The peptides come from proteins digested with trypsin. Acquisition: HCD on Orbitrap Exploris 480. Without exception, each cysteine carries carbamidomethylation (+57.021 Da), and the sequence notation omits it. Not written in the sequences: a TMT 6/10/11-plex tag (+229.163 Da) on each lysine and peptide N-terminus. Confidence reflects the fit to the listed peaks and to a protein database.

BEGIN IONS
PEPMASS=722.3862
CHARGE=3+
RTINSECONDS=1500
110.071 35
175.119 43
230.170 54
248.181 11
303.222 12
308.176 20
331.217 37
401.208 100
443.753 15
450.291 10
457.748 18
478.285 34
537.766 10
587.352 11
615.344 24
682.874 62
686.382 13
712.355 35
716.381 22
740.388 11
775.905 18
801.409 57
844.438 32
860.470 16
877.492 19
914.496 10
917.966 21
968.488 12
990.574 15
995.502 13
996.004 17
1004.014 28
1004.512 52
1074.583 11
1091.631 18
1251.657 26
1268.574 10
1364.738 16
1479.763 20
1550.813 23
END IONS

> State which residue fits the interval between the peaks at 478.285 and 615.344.
The match is histidine (H): gap 137.059, residue mass 137.059.

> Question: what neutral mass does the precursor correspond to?
The m/z less the proton mass (1.00728), all multiplied by 3, is 2164.137 Da.

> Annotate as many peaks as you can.
y1 (175.12); y5 (877.49); y6 (990.57); y7 (1091.63); y8 (1251.66); y9 (1364.74); y9^2+ (682.87); y10 (1479.76); y10^2+ (740.39); y11 (1550.81); y11^2+ (775.91); y12^2+ (844.44); y13^2+ (917.97); b1 (331.22); b2 (478.29); b3 (615.34); b3^2+ (308.18); b4 (686.38); b5 (801.41); b5^2+ (401.21); b6 (914.50); b6^2+ (457.75); b7^2+ (537.77); y5-NH3 (860.47); a1 (303.22); a2 (450.29); a3 (587.35); parent-H2O^3+ (716.38); Imm-H (110.07); cleaved tag (230.17)

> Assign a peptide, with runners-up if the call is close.
TFHADICTLSEKER - 99%

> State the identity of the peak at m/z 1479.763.
m/z 1479.763: y10, the last 10 residues (DICTLSEKER), charge 1+.